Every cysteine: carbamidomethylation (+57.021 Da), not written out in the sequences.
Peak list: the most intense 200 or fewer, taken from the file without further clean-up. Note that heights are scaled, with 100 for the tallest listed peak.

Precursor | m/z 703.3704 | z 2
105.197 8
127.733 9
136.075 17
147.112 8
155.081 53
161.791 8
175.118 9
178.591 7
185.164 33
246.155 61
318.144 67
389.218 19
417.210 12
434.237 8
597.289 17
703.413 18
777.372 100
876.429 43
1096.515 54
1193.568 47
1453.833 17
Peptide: LVPGYVSTEVDAR
ID confidence: 99%
Competing matches: none
Calculated monoisotopic mass: 1404.7249 Da
Precursor error: +1.0 ppm
Share of listed intensity explained: 83%
Backbone bonds with an ion: 6 of 12
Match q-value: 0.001
Precursor neutral mass: 1404.726 Da
Order not fixed by the main ion series: L1-V2, G4-Y5, S7-D11
Annotation:
mz,ion
136.075,Imm-Y
155.081,internal PG
175.118,y1
185.164,a2
246.155,y2
318.144,internal PGY
417.210,internal VPGY
597.289,y11^2+
777.372,y7
876.429,y8
1096.515,y10
1193.568,y11

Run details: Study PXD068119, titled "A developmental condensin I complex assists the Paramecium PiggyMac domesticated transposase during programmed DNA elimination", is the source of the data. The sample comes from Paramecium tetraurelia. Proteolysis was carried out with trypsin. The instrument was timsTOF Pro 2.